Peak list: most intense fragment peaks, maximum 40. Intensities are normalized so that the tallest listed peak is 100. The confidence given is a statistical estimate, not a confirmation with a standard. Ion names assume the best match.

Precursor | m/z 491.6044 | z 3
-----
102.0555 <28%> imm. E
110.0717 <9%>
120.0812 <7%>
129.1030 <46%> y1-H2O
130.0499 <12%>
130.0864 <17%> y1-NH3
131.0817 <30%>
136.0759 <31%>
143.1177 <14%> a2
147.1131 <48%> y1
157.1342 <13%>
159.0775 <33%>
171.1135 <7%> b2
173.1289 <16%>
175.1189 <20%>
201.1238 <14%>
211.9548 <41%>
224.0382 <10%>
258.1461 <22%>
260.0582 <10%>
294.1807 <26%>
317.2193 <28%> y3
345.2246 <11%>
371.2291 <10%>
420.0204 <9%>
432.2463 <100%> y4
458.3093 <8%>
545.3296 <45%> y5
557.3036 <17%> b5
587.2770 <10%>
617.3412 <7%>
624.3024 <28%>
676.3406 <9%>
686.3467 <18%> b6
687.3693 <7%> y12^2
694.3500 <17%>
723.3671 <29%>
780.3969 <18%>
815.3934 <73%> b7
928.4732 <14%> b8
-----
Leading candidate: VARTEEELIN[Deamidated]GIK (secure)
Bond coverage: 9 of 12
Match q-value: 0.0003
Protein match: Biotin carboxylase 1 (accC1, P49787)
Position in protein: 170-182

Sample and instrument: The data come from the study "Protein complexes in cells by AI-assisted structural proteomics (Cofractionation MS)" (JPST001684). In terms of species, the sample is from Bacillus subtilis subsp. subtilis str. 168. Sample conditions: strain: 168. Proteolysis was carried out with trypsin. The instrument in this experiment was Q Exactive.